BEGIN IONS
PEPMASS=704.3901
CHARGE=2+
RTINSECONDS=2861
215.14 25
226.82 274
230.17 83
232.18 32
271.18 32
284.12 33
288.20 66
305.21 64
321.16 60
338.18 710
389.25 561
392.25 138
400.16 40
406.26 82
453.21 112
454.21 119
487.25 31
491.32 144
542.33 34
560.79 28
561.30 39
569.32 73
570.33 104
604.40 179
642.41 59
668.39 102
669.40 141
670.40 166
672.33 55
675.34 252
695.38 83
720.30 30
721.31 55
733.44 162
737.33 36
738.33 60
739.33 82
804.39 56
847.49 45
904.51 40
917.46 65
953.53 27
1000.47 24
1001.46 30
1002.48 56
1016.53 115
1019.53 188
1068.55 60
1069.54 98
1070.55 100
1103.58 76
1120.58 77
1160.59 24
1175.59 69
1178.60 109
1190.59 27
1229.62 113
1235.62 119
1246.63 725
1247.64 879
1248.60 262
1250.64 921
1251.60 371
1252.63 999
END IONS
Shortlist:
#1 (+304.21)-SVIENGDTIR: 99%
Mods: a TMTpro tag on the N-terminus | Theoretical neutral mass: 1406.7690 Da | Intensity explained: 23% | Taxon: Bdellovibrio bacteriovorus | Residues the ladder does not order: I9-R10
Fragment assignments: 288.20 y_2; 389.25 y_3; 561.30 y_5; 675.34 y_6; 804.39 y_7; 917.46 y_8; 1016.53 y_9; 392.25 b_1; 491.32 b_2; 604.40 b_3; 733.44 b_4; 847.49 b_5; 904.51 b_6; 1019.53 b_7; 1120.58 b_8; 271.18 y_2-NH3; 487.25 y_4-NH3; 695.38 precursor-H2O++; 305.21 whole tag

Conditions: The specimen is from Bdellovibrio bacteriovorus HD100. Conditions of this sample: strain: HD100 and K-12 MG1655; material: cell pellet; genotype: wild type; medium: Ca/HEPES buffer. The digesting enzyme was trypsin. Spectra from Orbitrap Fusion Lumos.